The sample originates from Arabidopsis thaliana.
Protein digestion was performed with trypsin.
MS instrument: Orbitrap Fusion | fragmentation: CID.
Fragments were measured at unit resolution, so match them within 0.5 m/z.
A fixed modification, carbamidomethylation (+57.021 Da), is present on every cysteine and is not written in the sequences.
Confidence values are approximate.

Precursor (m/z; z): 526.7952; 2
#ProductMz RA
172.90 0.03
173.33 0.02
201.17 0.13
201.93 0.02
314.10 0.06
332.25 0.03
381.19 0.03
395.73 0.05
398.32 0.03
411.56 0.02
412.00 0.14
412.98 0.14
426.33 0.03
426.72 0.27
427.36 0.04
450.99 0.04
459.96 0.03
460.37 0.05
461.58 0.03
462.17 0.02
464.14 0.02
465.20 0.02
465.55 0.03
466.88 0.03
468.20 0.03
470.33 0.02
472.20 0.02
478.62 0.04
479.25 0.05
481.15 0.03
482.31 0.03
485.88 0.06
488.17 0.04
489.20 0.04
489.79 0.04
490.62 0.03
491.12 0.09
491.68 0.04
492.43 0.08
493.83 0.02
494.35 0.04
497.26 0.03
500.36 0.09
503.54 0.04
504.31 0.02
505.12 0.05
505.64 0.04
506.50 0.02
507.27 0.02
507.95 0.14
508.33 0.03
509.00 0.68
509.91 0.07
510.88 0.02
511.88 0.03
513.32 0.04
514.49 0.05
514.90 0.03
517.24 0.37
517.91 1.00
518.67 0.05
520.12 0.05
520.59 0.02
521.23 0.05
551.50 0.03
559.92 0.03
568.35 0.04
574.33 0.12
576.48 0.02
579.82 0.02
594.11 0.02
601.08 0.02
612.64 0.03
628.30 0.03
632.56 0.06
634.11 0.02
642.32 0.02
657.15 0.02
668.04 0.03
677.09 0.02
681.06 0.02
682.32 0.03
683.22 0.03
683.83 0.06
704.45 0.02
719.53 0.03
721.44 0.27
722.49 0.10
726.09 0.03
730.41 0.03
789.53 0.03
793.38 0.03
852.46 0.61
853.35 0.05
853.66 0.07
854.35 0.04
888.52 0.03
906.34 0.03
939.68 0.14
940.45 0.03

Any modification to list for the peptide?
None.

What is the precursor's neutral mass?
1051.576 Da, i.e. (m/z − 1.00728) × 2.

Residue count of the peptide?
Residues: 9.

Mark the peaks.
b2+	201.17
b3+	332.25
y7++	426.72
y4+	460.37
b4-NH3+	462.17
b4+	479.25
p-H2O++	517.91
y5+	574.33
y6-NH3+	704.45
y6+	721.44
y6+ isotope	722.49
b7+	793.38
y7+	852.46
y7+ isotope	853.35
b8-H2O+	888.52
y8+	939.68

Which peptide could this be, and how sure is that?
1. LSMFNSLLK - 0.99